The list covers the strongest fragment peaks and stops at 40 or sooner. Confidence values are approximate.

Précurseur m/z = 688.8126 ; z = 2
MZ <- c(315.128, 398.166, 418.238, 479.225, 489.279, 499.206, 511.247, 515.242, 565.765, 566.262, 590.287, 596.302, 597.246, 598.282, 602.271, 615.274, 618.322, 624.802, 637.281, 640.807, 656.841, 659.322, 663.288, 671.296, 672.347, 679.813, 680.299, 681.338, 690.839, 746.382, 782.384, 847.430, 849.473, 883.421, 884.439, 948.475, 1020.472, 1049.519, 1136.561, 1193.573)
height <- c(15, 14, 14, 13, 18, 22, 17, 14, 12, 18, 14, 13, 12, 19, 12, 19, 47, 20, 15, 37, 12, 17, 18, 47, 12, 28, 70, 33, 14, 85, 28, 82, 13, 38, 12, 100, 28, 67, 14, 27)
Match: NNQHTADFHHR, 70%
Annotated peaks:
565.765,y9-H2O^2+
566.262,y9-NH3^2+
596.302,y4
679.813,precursor-H2O^2+
680.299,precursor-NH3^2+
782.384,y6
883.421,y7
1020.472,y8

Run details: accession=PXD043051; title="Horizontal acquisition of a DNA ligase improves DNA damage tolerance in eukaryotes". The biological material was derived from Adineta vaga. The sample: material: whole animal soluble protein extract. Digestion protease: trypsin. The peptides were measured on timsTOF Pro.